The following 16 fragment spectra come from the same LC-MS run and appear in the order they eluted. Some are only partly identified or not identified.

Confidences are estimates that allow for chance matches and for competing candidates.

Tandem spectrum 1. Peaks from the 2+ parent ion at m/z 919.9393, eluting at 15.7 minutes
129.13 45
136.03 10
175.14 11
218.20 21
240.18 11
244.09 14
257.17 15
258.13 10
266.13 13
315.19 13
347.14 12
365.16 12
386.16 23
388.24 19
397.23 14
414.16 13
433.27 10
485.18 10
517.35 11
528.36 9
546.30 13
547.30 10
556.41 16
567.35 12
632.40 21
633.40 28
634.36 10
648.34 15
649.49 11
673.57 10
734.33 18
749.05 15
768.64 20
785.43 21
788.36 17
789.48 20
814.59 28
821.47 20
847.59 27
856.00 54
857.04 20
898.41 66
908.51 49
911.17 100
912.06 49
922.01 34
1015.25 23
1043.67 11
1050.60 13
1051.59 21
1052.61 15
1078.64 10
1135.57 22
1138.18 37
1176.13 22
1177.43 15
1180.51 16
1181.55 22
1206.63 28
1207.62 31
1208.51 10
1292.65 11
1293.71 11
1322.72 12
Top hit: KKMEDGVGCLETAEEAK selected as M+1
P(correct): 0.99
Modified residues: none
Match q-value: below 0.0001
Annotated peaks: y1-H2O at 129.13, y12 at 1206.63, b5 at 632.40, y2 at 218.20, b3 at 388.24, b7 at 788.36, b2 at 257.17, y6 at 648.34, y10 at 1050.60, y3 at 347.14, b10-H2O at 1043.67, b4 at 517.35, b2-NH3 at 240.18

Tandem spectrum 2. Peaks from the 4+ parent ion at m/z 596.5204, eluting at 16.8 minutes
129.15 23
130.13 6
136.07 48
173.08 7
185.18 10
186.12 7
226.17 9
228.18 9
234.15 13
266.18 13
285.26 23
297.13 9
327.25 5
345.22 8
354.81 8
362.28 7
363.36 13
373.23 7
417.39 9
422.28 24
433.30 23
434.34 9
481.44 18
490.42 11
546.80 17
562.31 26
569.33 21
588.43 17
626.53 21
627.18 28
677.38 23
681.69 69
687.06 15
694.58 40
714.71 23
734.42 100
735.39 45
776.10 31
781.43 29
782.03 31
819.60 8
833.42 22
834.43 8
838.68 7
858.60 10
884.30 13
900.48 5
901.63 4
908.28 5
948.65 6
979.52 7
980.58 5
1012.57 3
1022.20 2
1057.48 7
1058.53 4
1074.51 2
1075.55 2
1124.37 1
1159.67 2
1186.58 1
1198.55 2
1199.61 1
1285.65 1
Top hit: HQGVMVGM[Dioxidation]GQKDSYVGDEAQSK
P(correct): 0.55
Lower-ranked matches: HQGVM[Dioxidation]VGMGQKDSYVGDEAQSK (prob. 0.35)
Annotated peaks (top candidate): y7 at 734.42, imm Y at 136.07, y7 iso1 at 735.39, b13^2 at 694.58, b14^2 at 776.10, y5 at 562.31, b4 at 422.28, y1-H2O at 129.15, y4 at 433.30, y6 at 677.38, y8 at 833.42, y2 at 234.15, b2 at 266.18, y4 iso1 at 434.34, y8^2 at 417.39, y8 iso1 at 834.43, y3-NH3 at 345.22, y3 at 362.28, y9-NH3 at 979.52, b10 at 1057.48, y9-NH3 iso1 at 980.58, b10 iso1 at 1058.53, b20^2 at 1075.55, y19-H2O^2 at 1022.20, y11 at 1198.55, y11 iso1 at 1199.61

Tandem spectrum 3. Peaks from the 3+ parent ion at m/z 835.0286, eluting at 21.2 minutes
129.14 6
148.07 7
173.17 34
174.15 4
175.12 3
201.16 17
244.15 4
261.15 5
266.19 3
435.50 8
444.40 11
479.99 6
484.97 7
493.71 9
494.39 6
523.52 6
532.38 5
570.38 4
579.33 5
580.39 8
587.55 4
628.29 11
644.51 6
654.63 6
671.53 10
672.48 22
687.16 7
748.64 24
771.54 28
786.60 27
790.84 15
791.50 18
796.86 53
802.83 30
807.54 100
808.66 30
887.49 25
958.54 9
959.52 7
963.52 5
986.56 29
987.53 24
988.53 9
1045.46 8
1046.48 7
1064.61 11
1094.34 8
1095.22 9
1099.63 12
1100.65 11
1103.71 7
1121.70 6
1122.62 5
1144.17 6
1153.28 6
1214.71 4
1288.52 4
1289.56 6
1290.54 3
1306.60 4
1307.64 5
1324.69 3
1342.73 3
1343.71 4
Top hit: TVETRDGQVINETS[Phospho]QHHDDLE
P(correct): 0.75
Lower-ranked matches: TVETRDGQVINET[Phospho]SQHHDDLE (prob. 0.20)
Annotated peaks (top candidate): b14-H2O^2 at 796.86, a2 at 173.17, prec-H3PO4^3 at 802.83, b9 at 986.56, b8 at 887.49, b19^3 at 748.64, b9 iso1 at 987.53, b2 at 201.16, b10 at 1099.63, y5 at 628.29, b18^2 at 1064.61, b10 iso1 at 1100.65, b8^2 at 444.40, b9^2 at 493.71, y1 at 148.07, y9-H3PO4^2 at 532.38, y2 at 261.15, b5-NH3 at 570.38, y11-H3PO4 at 1306.60, b12 at 1342.73, b12-H2O at 1324.69

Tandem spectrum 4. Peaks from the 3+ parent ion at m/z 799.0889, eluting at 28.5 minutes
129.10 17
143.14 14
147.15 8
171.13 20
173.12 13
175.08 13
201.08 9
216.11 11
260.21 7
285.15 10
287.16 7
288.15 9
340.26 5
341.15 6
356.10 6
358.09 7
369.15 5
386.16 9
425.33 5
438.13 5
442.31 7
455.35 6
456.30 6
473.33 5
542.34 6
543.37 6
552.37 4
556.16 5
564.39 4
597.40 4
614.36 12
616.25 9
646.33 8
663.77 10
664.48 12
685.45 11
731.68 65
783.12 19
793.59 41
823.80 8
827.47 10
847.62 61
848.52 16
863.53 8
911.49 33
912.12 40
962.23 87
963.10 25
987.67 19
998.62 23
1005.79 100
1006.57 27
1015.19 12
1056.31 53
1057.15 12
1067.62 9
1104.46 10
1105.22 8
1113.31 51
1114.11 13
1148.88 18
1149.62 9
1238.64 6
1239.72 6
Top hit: none found

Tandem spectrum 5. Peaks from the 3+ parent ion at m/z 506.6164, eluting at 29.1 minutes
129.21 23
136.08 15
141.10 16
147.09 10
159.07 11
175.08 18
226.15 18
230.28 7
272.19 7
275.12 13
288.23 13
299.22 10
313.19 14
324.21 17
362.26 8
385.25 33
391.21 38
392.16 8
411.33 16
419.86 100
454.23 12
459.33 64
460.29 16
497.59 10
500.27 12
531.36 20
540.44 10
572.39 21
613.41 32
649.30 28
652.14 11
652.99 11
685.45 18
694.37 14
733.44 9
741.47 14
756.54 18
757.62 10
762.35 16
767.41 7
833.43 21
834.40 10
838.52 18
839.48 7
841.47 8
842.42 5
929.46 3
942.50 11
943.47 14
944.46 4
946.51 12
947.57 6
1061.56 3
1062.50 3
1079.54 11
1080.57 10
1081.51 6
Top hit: RVC[Dioxidation]EEIAIIPSKK
P(correct): 0.70
Annotated peaks: y4 at 459.33, b3 at 391.21, b11-H2O^2 at 613.41, b5 at 649.30, b7 at 833.43, y5 at 572.39, y7 at 756.54, y6 at 685.45, b6 at 762.35, y4 iso1 at 460.29, y2 at 275.12, b8 at 946.51, y1 at 147.09, y7 iso1 at 757.62, b7 iso1 at 834.40, b3 iso1 at 392.16, y3 at 362.26, y4^2 at 230.28, b8 iso1 at 947.57, b8-NH3 at 929.46

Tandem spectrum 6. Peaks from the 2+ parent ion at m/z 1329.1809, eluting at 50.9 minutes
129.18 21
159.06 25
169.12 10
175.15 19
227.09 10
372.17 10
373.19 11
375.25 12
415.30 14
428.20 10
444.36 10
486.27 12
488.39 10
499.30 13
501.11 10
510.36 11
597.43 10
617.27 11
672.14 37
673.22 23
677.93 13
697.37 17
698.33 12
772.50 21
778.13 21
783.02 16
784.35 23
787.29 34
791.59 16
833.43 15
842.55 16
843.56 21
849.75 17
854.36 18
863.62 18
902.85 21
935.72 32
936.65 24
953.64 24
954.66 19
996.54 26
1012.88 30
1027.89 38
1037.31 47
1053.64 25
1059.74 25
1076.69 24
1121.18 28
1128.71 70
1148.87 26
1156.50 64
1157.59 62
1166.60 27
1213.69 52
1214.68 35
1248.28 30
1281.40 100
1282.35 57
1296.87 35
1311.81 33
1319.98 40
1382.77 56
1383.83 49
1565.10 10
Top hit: AVGSSPMGSSEGLLGLGPGPNGHSHLLK selected as M+1
P(correct): 0.90
Modified residues: none
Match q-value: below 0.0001
Annotated peaks: y11 at 1156.50, y12 at 1213.69, y14 at 1383.83, prec-H2O^2 at 1319.98, y12 iso1 at 1214.68, y10 at 1059.74, y1-H2O at 129.18, b10-H2O at 843.56, y7 at 791.59, a10 at 833.43, b6 at 499.30, y3 at 373.19, y4 at 510.36, y5 at 597.43

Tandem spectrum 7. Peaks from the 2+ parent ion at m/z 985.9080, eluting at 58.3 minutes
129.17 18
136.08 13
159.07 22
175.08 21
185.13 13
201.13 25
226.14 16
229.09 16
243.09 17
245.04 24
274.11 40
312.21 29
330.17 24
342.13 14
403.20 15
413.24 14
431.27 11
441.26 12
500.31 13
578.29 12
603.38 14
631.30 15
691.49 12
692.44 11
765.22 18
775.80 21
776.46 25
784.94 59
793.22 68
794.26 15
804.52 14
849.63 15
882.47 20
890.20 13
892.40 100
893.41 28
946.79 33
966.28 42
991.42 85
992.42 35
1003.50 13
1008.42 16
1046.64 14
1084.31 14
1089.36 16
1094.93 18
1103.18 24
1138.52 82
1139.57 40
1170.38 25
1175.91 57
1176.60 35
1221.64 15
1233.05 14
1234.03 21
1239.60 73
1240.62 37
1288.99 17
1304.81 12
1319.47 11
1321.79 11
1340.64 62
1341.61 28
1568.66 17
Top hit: SADEPM[Oxidation]T[Dehydrated]TFVVCNECGNR
P(correct): 0.20
Lower-ranked matches: SADEPM[Oxidation]TT[Dehydrated]FVVCNECGNR (prob. 0.20)
Annotated peaks (top candidate): y14^2 at 784.94, b3 at 274.11, b11 at 1176.60, b2 at 159.07, y1 at 175.08, y14 at 1568.66, b4 at 403.20, y15^2 at 849.63, b5 at 500.31, y5 at 578.29, y4-H2O at 431.27

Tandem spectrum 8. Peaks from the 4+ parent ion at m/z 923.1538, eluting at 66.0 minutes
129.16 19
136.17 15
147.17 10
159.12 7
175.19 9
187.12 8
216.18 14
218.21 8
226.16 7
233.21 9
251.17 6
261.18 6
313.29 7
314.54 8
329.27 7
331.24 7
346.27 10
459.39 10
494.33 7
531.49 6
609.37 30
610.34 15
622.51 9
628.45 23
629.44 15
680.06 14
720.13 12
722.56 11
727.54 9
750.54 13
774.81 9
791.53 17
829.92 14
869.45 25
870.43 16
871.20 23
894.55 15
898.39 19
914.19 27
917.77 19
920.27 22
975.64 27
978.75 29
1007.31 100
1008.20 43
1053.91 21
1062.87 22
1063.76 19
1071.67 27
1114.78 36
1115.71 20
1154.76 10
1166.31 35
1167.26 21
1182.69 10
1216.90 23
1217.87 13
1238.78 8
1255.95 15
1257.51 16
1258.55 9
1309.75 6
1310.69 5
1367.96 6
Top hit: SKDYDPYSDGETCSQGSEDNFDKELQQYIQAK selected as M+1
P(correct): 0.85
Modified residues: none
Annotated peaks: y17^2 at 1007.31, y19^2 at 1114.78, y20^2 at 1166.31, b5 at 609.37, y16^2 at 978.75, b18^2 at 975.64, b7 at 869.45, y21^2 at 1216.90, y1-H2O at 129.16, b11 at 1257.51, b7 iso1 at 870.43, imm Y at 136.17, b5 iso1 at 610.34, b2 at 216.18, b12^2 at 680.06, y6 at 750.54, y4 at 459.39, b21-H2O^2 at 1154.76, y3 at 346.27, y1 at 147.17, b14^2 at 774.81, b11 iso1 at 1258.55, y5 at 622.51, y2 at 218.21, b3 at 331.24, b4 at 494.33, y3-NH3 at 329.27, b3-H2O at 313.29, y23^2 at 1309.75

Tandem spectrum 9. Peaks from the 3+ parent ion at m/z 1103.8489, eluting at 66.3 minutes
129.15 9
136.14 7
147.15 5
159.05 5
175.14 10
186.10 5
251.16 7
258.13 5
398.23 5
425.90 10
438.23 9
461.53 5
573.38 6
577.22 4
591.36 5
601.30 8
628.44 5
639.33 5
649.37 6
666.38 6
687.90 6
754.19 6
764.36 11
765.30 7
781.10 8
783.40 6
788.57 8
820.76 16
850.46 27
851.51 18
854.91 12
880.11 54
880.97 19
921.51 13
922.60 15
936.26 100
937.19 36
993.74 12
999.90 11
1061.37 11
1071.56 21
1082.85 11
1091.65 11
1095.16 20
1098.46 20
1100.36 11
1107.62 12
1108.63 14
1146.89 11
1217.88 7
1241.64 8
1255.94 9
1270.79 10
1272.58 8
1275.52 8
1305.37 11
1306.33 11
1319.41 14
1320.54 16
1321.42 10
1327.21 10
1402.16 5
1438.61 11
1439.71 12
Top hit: LRSYEDM[Oxidation]IGEEVPPDQYYWAPLAQHER selected as M+1
P(correct): 0.90
Modified residues: oxidation on M7
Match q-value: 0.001
Annotated peaks: y15^2 at 936.26, y7 at 850.46, y7 iso1 at 851.51, y8 at 921.51, y9 at 1107.62, b12 iso1 at 1439.71, b12 at 1438.61, b6 at 764.36, y10 at 1270.79, y1 at 175.14, y7^2 at 425.90, imm Y at 136.14, b6 iso1 at 765.30, b5 at 649.37, y8^2 at 461.53, imm W at 159.05

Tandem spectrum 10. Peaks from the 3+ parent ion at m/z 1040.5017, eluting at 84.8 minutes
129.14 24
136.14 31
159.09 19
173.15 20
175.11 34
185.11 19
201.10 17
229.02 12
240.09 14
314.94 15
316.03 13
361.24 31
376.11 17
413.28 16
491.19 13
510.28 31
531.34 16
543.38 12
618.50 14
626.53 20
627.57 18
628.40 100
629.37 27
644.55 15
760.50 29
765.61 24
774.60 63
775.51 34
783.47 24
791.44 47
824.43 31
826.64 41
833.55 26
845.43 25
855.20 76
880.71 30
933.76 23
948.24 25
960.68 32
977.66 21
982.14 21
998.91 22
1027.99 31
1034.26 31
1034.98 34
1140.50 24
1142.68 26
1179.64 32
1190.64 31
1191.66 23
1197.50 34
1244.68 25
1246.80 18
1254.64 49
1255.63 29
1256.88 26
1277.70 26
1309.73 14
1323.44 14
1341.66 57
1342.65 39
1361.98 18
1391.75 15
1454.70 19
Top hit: unknown

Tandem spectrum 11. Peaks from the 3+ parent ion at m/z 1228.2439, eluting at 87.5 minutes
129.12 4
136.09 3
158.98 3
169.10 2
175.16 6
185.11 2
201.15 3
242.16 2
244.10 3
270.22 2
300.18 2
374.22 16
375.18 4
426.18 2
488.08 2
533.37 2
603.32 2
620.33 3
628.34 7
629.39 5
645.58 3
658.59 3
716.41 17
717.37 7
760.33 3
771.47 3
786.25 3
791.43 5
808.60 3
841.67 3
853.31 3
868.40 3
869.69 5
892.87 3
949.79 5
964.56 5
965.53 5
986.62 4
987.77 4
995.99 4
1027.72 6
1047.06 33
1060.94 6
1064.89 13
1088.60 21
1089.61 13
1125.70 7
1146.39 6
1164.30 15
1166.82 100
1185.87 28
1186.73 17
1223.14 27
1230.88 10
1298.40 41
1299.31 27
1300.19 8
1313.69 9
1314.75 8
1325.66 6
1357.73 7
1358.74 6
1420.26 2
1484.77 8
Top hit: ADLMDRLQAALDNEAGGRPAMEPGN[Deamidated]GSLDLGGDAAGR
P(correct): 0.70
Lower-ranked matches: ADLMDRLQAALDN[Deamidated]EAGGRPAMEPGNGSLDLGGDAAGR (prob. 0.10)
Annotated peaks (top candidate): b25^2 at 1298.40, y25^2 at 1185.87, y12 at 1088.60, y8 at 716.41, y4 at 374.22, y12 iso1 at 1089.61, b12 at 1313.69, b12 iso1 at 1314.75, y15 at 1357.73, y8 iso1 at 717.37, y1 at 175.16, y15 iso1 at 1358.74, y4 iso1 at 375.18, y7 at 603.32, b3 at 300.18, b2-H2O at 169.10

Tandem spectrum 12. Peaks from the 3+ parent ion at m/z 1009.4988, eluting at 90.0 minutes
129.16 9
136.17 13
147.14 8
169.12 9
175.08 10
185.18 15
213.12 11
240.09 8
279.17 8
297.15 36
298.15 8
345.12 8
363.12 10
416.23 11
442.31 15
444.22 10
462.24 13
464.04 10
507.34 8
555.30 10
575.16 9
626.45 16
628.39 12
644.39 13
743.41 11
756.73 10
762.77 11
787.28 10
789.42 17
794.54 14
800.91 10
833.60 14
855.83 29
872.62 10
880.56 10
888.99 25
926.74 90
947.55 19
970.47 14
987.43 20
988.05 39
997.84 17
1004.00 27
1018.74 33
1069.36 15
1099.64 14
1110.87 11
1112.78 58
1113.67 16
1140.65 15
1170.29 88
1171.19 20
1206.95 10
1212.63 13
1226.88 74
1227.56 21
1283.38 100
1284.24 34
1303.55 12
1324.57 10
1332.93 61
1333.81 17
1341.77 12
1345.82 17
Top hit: NC[Dioxidation]IVLIDSTPYRQWYESHYALPLGR
P(correct): 0.85
Modified residues: dioxidation on C2
Mass error: -0.3 ppm
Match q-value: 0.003
Annotated peaks: y21^2 at 1283.38, y8 or y23^3 at 926.74, y19^2 at 1170.29, y20^2 at 1226.88, y22^2 at 1332.93, y18^2 at 1112.78, y16^2 at 1018.74, b20-H2O^2 at 1227.56, y7 at 789.42, y6 at 626.45, y17^2 at 1069.36, y4 at 442.31, y15^2 at 970.47, imm Y at 136.17, b4 at 462.24, b22^2 at 1341.77, y1 at 175.08, y8^2 at 464.04, b4-H2O at 444.22, b3 at 363.12, y5 at 555.30, b5 at 575.16, y3 or b3-H2O at 345.12, y9^2 at 507.34

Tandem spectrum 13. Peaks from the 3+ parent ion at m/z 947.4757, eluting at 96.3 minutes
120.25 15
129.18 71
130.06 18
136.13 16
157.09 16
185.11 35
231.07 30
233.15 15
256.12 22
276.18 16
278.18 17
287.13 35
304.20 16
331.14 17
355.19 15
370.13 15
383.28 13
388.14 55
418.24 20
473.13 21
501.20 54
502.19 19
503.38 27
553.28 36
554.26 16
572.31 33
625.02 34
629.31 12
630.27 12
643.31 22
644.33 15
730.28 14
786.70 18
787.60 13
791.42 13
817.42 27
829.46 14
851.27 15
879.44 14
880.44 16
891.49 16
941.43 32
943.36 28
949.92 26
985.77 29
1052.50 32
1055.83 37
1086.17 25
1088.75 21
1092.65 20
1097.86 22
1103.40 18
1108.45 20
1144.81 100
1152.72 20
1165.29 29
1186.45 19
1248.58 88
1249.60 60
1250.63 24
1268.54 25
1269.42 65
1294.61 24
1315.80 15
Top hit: FRPSLEERLESIISGAALMADSSCTR selected as M+1
P(correct): 0.90
Modified residues: none
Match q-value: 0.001
Annotated peaks: y13 at 1269.42, y20^2 at 1055.83, y5 at 553.28, b2-NH3 at 287.13, b15^3 at 572.31, prec-H2O^3 at 941.43, b18^2 at 985.77, y24^2 at 1268.54, y11-NH3 at 1108.45, y5 iso1 at 554.26, y1-H2O at 157.09, y2 at 276.18, b2 at 304.20, y7^2 at 370.13, b6 at 730.28, b14^2 at 829.46, b3-H2O at 383.28, b10^2 at 629.31

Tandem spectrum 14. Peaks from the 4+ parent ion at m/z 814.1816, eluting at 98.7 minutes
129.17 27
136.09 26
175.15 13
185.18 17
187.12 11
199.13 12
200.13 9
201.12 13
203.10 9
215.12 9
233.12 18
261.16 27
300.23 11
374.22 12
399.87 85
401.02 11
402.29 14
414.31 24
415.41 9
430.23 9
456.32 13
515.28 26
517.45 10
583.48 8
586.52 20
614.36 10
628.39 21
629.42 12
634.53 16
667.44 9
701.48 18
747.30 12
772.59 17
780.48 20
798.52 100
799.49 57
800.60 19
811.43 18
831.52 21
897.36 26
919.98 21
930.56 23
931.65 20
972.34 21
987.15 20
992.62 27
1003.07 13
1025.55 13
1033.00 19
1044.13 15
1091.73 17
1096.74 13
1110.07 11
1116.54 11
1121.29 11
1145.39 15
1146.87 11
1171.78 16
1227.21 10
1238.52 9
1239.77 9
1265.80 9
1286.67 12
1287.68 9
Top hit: MAAQIIGNM[Oxidation]YSLTDQKDLAPYLPSVTPGLK selected as M+2
P(correct): 0.80
Lower-ranked matches: MAAQIIGN[Deamidated]M[Oxidation]YSLTDQKDLAPYLPSVTPGLK selected as M+1 (prob. 0.10)
Annotated peaks (top candidate): y8 at 798.52, y8^2 at 399.87, y1-H2O at 129.17, imm Y at 136.09, b5 or y5 at 515.28, y4 at 414.31, y18^2 at 972.34, b6 at 628.39, y11^2 at 586.52, y8-H2O at 780.48, y7 at 701.48, b2-H2O at 185.18, y11 at 1171.78, b4 at 402.29, y9^2 at 456.32, a2 at 175.15, a4 at 374.22, y3-NH3 at 300.23, y22^2 at 1227.21, y6 at 614.36, b2 at 203.10, y4 iso1 at 415.41, b7-H2O at 667.44

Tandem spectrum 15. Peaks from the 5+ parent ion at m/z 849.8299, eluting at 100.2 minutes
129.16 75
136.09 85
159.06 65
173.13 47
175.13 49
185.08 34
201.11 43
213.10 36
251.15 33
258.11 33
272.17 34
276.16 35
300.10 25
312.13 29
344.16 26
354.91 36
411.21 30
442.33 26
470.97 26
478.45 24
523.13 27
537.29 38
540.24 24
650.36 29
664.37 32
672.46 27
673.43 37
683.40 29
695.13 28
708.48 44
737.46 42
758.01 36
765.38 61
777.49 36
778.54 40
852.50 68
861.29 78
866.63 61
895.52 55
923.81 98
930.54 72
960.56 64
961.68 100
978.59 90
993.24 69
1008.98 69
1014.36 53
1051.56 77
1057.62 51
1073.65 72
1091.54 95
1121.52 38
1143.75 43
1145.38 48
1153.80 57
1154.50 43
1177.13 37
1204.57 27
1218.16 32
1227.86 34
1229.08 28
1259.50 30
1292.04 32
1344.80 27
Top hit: KYSVWIGGSILASLSTFQQM[Oxidation]WISKQEYDESGPSIVHR selected as M+1
P(correct): 0.75
Lower-ranked matches: KYSVWIGGSILASLSTFQQM[Oxidation]WISKQ[Deamidated]EYDESGPSIVHR (prob. 0.05)
Annotated peaks (top candidate): b10 at 1091.54, b9 at 978.59, imm Y at 136.09, y21^3 at 861.29, y8 at 852.50, imm W at 159.06, y15^2 at 866.63, y7 at 765.38, y19^2 at 1153.80, y26^3 at 1014.36, y1 at 175.13, y6 at 708.48, y6^2 at 354.91, b6 at 777.49, b5 at 664.37, y11 at 1259.50, y3 at 411.21, y2 at 312.13, y12^2 at 695.13, b11 at 1204.57, b13-H2O at 1344.80, b4 at 478.45

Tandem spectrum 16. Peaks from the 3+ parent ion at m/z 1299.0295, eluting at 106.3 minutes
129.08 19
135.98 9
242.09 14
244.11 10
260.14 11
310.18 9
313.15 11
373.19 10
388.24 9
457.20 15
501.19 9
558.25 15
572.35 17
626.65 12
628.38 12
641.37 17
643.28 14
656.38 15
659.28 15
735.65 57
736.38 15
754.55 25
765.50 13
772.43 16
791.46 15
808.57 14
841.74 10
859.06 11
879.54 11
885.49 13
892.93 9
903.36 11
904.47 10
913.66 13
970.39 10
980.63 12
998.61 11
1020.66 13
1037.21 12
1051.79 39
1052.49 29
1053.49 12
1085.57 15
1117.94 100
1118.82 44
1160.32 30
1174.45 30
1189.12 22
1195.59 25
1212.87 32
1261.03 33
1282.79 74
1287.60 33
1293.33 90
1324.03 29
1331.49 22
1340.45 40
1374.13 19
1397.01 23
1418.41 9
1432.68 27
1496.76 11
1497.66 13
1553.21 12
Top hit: none found

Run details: Sample source (organism): Mus musculus. Conditions of this sample: strain: TX1072 female embryonic stem cell line or derived clone; material: embryonic stem cell nuclear extract; extract: anti-FLAG immunoprecipitation, on-bead digest. Enzymatic digestion was performed using trypsin. MS/MS on Orbitrap Fusion, fragmentation by HCD. Fragment m/z values are accurate only to about 0.5.